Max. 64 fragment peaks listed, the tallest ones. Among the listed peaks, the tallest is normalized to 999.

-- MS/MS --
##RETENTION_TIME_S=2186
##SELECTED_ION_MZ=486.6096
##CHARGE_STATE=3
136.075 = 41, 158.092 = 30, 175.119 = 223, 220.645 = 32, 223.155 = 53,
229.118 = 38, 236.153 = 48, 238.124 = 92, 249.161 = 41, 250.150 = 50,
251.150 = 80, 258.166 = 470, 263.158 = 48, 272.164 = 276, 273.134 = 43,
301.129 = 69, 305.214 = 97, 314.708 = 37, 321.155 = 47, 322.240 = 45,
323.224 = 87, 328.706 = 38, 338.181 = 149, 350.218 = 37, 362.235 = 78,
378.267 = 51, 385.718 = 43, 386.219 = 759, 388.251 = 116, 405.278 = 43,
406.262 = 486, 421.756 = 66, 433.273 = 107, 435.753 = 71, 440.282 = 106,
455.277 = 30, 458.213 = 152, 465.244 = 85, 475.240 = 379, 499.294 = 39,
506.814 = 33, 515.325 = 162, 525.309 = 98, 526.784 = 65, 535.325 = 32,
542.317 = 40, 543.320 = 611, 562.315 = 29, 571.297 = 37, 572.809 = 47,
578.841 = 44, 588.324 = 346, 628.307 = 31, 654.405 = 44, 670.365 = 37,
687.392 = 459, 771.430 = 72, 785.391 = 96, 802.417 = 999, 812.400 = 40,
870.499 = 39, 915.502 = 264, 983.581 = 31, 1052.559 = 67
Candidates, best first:
1. (tmtpro)-THIDVIHYR (0.99)
Molecular formula: C60[13C]7H105N17[15N]2O17; Calculated mass: 1456.8111 Da; Backbone bonds with an ion: 8 of 8; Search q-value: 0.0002; Protein: DNA replication licensing factor MCM4 (MCM4, P33991); Protein positions: 414-422; Residues whose order the peaks leave open: none
Annotation: immonium Y (136.08), y1-NH3 (158.09), y1 (175.12), internal-HI-CO (223.16), internal-ID (229.12), y3++ (238.12), internal-HI (251.15), b2-H2O++ (263.16), b2++ (272.16), internal-HY-CO (273.13), internal-HY (301.13), intact tag (305.21), y2-NH3 (321.16), b3++ (328.71), y2 (338.18), internal-VIH (350.22), a1 (378.27), b4++ (386.22), b1 (406.26), b5++ (435.75), y3-NH3 (458.21), internal-HIDV (465.24), y3 (475.24), a2 (515.33), b2-H2O (525.31), y8++ (526.78), b2 (543.32), y4-NH3 (571.30), y4 (588.32), y5-NH3 (670.37), y5 (687.39), b4 (771.43), y6-NH3 (785.39), y6 (802.42), b5 (870.50), y7 (915.50), b6 (983.58), y8 (1052.56)

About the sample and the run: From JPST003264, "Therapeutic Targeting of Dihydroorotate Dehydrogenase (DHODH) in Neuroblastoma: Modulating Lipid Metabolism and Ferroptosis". Sample species: Homo sapiens. The study tests whether the multi-kinase inhibitor Regorafenib acts through DHODH inhibition in neuroblastoma. Proteomes of SK-N-BE(2)C cells treated with Regorafenib or DMSO were compared with DHODH shRNA knockdown and LacZ control cells, three biological replicates each. All samples were multiplexed in one TMTpro 18-plex set and fractionated. Recorded for this sample: strain: SK-N-BE(2)C; material: cells; medium: DMEM with 10% fetal bovine serum; mixed conditions: Regorafenib vs DMSO vehicle, DHODH shRNA knockdown vs LacZ control; fraction: fraction 7. Digestion of the proteins employed trypsin. Acquired on Orbitrap Fusion Lumos with HCD.